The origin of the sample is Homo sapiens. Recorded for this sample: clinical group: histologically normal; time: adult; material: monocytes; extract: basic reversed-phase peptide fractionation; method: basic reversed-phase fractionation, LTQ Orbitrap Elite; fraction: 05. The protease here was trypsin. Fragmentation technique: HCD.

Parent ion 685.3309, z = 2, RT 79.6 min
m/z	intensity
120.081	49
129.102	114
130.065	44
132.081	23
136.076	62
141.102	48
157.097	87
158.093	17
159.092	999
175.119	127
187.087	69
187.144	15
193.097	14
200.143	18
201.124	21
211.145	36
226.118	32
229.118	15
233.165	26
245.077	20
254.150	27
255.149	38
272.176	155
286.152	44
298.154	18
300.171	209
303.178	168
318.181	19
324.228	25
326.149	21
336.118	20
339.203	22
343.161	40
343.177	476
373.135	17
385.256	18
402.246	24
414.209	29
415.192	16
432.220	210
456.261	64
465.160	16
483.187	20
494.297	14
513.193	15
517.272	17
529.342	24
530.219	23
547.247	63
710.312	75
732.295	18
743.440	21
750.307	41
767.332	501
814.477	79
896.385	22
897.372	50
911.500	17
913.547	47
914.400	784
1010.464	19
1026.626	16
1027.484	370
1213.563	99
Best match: [Carbamyl]-LWLFGYDEQR - 99%
Bond coverage: 9 of 9
Source protein: Ubiquitin-like-conjugating enzyme ATG3 (ATG3, Q9NT62)
Protein positions: 215-224
Measured neutral mass: 1368.647 Da
Residues the ladder does not order: none
Ions assigned: 120.081 immonium F, 129.102 a1, 136.076 immonium Y, 157.097 b1, 158.093 y1-NH3, 159.092 immonium W, 175.119 y1, 245.077 DE internal, 272.176 WL-CO internal, 286.152 y2-NH3, 300.171 WL internal, 303.178 y2, 318.181 LFG internal, 336.118 GYD internal, 343.177 b2, 373.135 DEQ internal, 414.209 y3-H2O, 415.192 y3-NH3, 432.220 y3, 456.261 b3, 465.160 GYDE internal, 483.187 FGYD internal, 530.219 y4-NH3, 547.247 y4, 710.312 y5, 750.307 y6-NH3, 767.332 y6, 896.385 y7-H2O, 897.372 y7-NH3, 914.400 y7, 1010.464 y8-NH3, 1027.484 y8, 1213.563 y9